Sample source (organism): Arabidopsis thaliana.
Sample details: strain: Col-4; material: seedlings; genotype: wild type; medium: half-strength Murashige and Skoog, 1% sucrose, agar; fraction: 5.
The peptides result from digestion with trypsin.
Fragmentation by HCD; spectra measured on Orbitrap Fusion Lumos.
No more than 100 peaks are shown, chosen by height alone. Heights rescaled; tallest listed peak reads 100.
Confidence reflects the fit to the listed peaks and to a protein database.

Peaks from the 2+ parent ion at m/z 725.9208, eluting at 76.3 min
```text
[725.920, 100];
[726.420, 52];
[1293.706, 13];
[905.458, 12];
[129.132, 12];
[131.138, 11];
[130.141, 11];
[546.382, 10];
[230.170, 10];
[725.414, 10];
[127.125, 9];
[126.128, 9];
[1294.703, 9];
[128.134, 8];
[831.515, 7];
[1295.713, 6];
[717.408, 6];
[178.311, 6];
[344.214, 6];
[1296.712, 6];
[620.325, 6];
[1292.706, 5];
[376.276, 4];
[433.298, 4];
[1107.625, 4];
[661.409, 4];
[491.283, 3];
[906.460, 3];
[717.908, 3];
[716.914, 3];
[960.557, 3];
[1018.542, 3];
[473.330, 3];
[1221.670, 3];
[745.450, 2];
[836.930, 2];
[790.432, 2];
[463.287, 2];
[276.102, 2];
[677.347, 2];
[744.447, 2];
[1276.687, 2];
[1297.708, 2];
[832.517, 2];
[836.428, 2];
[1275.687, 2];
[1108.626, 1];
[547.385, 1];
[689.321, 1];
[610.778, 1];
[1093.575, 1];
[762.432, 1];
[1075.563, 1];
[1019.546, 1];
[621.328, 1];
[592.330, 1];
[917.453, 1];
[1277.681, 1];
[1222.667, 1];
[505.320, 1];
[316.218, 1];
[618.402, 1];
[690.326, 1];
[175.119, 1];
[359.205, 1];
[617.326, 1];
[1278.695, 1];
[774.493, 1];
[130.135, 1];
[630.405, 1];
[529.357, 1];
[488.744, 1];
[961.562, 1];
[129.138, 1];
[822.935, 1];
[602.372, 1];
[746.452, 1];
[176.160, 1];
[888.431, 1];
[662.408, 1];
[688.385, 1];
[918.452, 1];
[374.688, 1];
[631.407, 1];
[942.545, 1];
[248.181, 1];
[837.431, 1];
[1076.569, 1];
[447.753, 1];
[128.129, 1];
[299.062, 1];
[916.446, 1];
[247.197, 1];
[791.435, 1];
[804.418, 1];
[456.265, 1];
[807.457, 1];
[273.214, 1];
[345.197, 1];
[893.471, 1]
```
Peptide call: [+229.1629]-NFEGLDLGK[+229.1629]
How sure: 0.99
Also possible: none in contention
Molecular formula: C60[13C]8H109N13[15N]2O19; Calculated monoisotopic mass: 1449.8233 Da; Mass error: +2.6 ppm; Share of listed intensity explained: 76%; Cleavages seen: 8 of 8; Neutral mass: 1449.827 Da; Order taken from the database: none
Peak annotations: 725.92 prec 2+, 726.42 prec 2+ 13C, 905.46 b6, 129.13 tag reporter, 131.14 tag reporter, 130.14 tag reporter, 546.38 y3, 230.17 tag ion, 127.13 tag reporter, 126.13 tag reporter, 128.13 tag reporter, 831.52 y6, 717.41 prec-NH3 2+, 344.21 b1, 620.33 b3, 376.28 y1, 433.30 y2, 1107.63 y8, 661.41 y4, 491.28 b2, 906.46 b6 13C, 717.91 prec-NH3 2+ 13C, 716.91 prec-H2O 2+, 960.56 y7, 1018.54 b7, 790.43 b5, 463.29 a2, 677.35 b4, 832.52 y6 13C, 1108.63 y8 13C, 547.39 y3 13C, 762.43 a5, 1075.56 b8, 1019.55 b7 13C, 621.33 b3 13C, 592.33 a3, 316.22 a1, 774.49 y5, 130.14 tag reporter, 529.36 y3-NH3, 961.56 y7 13C, 129.14 tag reporter, 888.43 b6-NH3, 662.41 y4 13C, 942.55 y7-H2O, 1076.57 b8 13C, 128.13 tag reporter, 791.44 b5 13C